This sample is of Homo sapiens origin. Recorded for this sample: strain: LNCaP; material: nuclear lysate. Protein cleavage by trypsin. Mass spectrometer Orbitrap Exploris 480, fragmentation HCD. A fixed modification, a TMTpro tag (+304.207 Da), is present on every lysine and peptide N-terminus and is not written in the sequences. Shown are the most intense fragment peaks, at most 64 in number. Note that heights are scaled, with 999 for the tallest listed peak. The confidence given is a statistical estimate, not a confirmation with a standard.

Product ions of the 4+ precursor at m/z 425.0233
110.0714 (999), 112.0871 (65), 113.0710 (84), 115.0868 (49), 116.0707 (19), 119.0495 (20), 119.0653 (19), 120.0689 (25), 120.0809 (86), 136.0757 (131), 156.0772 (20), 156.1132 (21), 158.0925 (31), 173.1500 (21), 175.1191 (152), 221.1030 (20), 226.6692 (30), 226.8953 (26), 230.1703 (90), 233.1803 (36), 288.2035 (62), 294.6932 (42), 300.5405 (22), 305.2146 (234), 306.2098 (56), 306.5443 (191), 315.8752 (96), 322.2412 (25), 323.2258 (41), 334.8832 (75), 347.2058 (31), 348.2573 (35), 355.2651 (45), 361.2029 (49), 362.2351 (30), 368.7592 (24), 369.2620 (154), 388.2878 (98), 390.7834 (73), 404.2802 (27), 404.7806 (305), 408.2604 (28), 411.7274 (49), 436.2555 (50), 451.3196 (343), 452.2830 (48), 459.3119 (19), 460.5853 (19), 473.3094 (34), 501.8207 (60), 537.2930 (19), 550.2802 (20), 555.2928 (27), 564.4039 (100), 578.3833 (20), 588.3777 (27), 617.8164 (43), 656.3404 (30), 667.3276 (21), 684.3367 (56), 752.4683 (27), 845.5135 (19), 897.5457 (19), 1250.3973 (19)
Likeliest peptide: KAHGMLK 0.99
Modified residues: only the fixed ones; Calculated monoisotopic mass: 1696.0640 Da; Error: +0.1 ppm; Matched intensity: 51%; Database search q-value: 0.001; Protein match: Vacuolar protein sorting-associated protein 51 homolog (VPS51, Q9UID3); Position in protein: 32-38; Observed mass: 1696.064 Da
Marked peaks: imm(H) at 110.0714, tag ion at 305.2146, b3+++ at 315.8752, b4+++ at 334.8832, b1++ at 369.2620, b2++ at 404.7806, y1+ at 451.3196, b3++ at 473.3094, b4++ at 501.8207, y2+ at 564.4039, y4+ at 752.4683